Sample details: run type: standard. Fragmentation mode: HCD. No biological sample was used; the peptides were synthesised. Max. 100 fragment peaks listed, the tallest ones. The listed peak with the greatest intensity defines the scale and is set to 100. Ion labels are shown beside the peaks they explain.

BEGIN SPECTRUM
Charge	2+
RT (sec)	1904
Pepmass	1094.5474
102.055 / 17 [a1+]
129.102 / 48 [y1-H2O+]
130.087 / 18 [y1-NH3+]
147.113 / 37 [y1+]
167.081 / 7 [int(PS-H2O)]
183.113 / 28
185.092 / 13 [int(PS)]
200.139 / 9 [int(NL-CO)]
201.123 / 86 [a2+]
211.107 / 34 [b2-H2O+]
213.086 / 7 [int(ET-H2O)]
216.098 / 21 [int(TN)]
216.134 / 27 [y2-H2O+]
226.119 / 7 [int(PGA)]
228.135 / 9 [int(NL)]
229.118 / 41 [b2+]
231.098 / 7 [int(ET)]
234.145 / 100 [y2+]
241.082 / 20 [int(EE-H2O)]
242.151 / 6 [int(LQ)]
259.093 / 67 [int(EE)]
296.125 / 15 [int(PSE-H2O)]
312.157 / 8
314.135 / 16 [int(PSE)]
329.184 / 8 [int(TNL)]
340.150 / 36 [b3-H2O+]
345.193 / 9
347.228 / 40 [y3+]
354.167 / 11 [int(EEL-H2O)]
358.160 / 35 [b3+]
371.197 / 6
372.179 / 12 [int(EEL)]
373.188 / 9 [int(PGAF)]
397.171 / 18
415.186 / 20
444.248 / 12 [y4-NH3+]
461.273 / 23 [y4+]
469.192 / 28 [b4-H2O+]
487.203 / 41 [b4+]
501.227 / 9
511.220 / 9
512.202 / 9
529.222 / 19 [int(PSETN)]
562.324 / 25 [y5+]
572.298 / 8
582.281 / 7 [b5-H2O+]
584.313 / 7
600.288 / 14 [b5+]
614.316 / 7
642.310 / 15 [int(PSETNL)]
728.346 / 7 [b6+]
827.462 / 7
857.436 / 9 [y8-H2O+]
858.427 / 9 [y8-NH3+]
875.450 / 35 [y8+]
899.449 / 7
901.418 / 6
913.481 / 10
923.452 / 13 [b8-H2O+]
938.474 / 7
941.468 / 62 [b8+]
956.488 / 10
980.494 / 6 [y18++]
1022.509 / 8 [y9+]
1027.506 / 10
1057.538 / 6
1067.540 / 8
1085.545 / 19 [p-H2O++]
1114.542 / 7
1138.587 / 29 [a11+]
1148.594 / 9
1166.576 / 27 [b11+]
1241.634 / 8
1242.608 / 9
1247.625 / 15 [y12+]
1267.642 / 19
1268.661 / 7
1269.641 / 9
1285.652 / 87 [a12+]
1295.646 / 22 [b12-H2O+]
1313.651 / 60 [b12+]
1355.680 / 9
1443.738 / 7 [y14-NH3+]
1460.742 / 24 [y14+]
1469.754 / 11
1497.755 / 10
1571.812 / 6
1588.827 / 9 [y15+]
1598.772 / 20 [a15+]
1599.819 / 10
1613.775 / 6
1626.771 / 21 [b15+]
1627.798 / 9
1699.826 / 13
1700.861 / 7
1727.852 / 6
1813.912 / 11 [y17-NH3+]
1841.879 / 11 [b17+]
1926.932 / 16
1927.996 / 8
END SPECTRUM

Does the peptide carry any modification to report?
No, nothing to report.

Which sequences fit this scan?
1) EVEELQGRPGAFPSETNLSK (99%)

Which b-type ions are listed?
b2, b3, b4, b5, b6, b8, b11, b12, b15 and b17.

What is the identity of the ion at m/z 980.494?
Identity of m/z 980.494: y18++ - the last 18 residues (EELQGRPGAFPSETNLSK), charge 2+.

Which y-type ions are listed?
y1, y2, y3, y4, y5, y8, y9, y12, y14, y15 and y18.